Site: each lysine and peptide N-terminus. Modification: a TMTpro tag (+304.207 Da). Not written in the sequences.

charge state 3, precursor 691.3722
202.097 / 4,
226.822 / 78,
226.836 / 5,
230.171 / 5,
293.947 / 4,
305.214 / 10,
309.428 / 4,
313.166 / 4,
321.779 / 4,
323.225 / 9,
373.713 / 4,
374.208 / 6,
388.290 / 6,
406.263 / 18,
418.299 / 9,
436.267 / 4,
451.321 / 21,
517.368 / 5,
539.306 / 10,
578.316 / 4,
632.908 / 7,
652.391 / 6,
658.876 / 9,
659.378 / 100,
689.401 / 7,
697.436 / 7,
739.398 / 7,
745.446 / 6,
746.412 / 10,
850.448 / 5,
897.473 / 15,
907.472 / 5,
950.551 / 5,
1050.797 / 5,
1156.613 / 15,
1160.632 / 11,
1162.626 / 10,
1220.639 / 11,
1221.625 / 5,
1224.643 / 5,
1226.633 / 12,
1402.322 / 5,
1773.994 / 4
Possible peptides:
* TPWGAGTSLNMLHQVR 0.90
Molecular formula: C85[13C]7H147N25[15N]2O25S | Precursor error: -0.5 ppm | Explained intensity: 16% | Cleavages seen: 6 of 15 | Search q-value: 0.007 | Species: Bdellovibrio bacteriovorus | Precursor neutral mass: 2071.095 Da
Fragment matches: b1 (406.26) | y7 (897.47) | b4 (746.41) | intact tag (305.21) | y4 (539.31) | b3 (689.40) | y5 (652.39)

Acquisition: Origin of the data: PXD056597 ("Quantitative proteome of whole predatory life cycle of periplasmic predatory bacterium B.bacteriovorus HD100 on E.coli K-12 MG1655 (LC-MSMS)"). Organism: Bdellovibrio bacteriovorus HD100. Sample details: strain: HD100 and K-12 MG1655; material: cell pellet; genotype: wild type; medium: Ca/HEPES buffer. Digestion: trypsin. Measurements were performed with Orbitrap Fusion Lumos as the instrument.